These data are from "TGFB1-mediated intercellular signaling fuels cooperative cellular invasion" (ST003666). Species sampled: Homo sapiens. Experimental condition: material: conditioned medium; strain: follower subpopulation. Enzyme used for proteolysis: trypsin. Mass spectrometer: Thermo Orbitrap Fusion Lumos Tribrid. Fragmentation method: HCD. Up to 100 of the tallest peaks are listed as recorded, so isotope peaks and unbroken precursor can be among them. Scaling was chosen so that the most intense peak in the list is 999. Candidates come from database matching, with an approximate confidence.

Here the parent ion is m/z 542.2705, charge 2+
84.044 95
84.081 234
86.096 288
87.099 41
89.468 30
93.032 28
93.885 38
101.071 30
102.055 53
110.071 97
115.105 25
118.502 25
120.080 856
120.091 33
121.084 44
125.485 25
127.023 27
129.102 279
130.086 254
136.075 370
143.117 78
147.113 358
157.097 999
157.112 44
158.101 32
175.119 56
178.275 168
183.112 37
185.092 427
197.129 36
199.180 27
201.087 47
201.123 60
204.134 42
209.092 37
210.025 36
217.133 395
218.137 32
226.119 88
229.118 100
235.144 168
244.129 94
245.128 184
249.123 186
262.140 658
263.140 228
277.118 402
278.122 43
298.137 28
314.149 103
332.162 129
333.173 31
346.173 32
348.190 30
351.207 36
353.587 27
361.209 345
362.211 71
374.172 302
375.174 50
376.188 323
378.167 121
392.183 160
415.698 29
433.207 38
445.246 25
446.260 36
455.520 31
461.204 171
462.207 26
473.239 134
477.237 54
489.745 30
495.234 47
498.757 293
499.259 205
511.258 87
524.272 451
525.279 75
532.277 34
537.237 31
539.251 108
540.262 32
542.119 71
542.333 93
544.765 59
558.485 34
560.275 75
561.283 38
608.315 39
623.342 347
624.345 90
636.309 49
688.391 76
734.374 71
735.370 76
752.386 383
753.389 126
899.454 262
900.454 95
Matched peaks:
84.044,imm(E-H2O)
84.081,imm(K-NH3)
102.055,imm(E)
120.080,imm(F)
121.084,imm(F) iso1
129.102,y1-H2O
130.086,y1-NH3
136.075,imm(Y)
147.113,y1
157.097,a2
158.101,a2 iso1
185.092,b2
201.123,internal-EV-CO
217.133,internal-PF-CO
218.137,internal-PF-CO iso1
229.118,internal-EV
235.144,internal-VY-CO
244.129,y2-H2O
245.128,internal-PF
249.123,internal-FE-CO
262.140,y2
263.140,internal-VY
277.118,internal-FE
278.122,internal-FE iso1
314.149,b3-H2O
332.162,b3
361.209,y3
362.211,internal-VYV
374.172,internal-PFE
375.174,internal-PFE iso1
376.188,internal-FEV
378.167,internal-YVD
392.183,internal-EVY
433.207,a4
461.204,b4
462.207,b4 iso1
473.239,internal-PFEV
477.237,internal-VYVD
498.757,y8++
499.259,y8++ iso1
524.272,y4
525.279,y4 iso1
532.277,a5
539.251,internal-FEVY
560.275,b5
561.283,b5 iso1
623.342,y5
624.345,y5 iso1
636.309,internal-PFEVY
734.374,y6-H2O
735.370,internal-PFEVYV
752.386,y6
753.389,y6 iso1
899.454,y7
900.454,y7 iso1
Proposed peptide: SPFEVYVDK
Certainty: high
Modifications: none
Molecular formula: C51H74N10O16
Precursor mass error: -1.8 ppm
Matched intensity: 83%
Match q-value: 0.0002
Residues whose order the peaks leave open: none